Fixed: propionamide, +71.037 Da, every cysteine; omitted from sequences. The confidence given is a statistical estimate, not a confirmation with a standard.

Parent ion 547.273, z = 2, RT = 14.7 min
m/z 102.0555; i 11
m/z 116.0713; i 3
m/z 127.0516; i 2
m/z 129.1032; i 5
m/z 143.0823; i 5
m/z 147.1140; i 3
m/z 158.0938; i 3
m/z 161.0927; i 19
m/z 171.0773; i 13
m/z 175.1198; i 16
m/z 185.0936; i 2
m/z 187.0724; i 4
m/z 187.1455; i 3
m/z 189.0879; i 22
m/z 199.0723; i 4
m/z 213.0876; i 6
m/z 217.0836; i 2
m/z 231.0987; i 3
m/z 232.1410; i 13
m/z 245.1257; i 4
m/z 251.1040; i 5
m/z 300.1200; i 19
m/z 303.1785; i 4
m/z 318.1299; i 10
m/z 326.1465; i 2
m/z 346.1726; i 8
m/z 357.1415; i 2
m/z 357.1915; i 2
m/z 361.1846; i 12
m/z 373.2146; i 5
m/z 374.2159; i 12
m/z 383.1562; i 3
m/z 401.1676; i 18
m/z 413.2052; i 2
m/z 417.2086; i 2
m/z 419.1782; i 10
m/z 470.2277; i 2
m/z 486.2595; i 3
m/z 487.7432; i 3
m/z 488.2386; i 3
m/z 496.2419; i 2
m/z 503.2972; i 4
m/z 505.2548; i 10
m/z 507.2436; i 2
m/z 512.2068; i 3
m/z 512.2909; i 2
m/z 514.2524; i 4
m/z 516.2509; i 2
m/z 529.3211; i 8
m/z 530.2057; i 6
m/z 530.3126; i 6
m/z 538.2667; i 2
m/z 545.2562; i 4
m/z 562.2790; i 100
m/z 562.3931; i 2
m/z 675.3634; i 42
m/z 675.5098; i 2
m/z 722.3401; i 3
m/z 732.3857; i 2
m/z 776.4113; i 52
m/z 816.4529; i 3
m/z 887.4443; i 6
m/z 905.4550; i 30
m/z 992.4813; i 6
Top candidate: TSETIGMAQR
Probability: 0.99
Modifications: none | Formula: C43H76N14O17S | Calculated monoisotopic mass: 1092.5234 Da | Backbone bonds with an ion: 9 of 9 | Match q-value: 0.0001
Peaks accounted for:
immonium E 102.0555
y1-NH3 158.0938
a2 161.0927
b2-H2O 171.0773
y1 175.1198
b2 189.0879
int. SE-H2O 199.0723
int. ET-H2O 213.0876
int. SE 217.0836
int. ET 231.0987
b3-H2O 300.1200
y2 303.1785
b3 318.1299
y3-NH3 357.1915
y3 374.2159
b4-H2O 401.1676
b4 419.1782
y9-H2O²⁺ 487.7432
y9-NH3²⁺ 488.2386
y4 505.2548
b5-H2O 514.2524
parent-H2O²⁺ 538.2667
y5-NH3 545.2562
y5 562.2790
y6 675.3634
y7 776.4113
y8-H2O 887.4443
y8 905.4550
y9 992.4813

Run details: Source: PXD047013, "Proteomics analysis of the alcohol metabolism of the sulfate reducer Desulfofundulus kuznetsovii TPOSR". The sample was taken from Desulfofundulus sp. TPOSR. Sample details: strain: TPOSR (DSM 110707); genome: GCF_011393055.1; material: cells; treatment: lactate (20 mM) as electron donor; time: mid-exponential phase. Protein cleavage by trypsin. Instrument used: Orbitrap Exploris 480. Fragmentation used: HCD.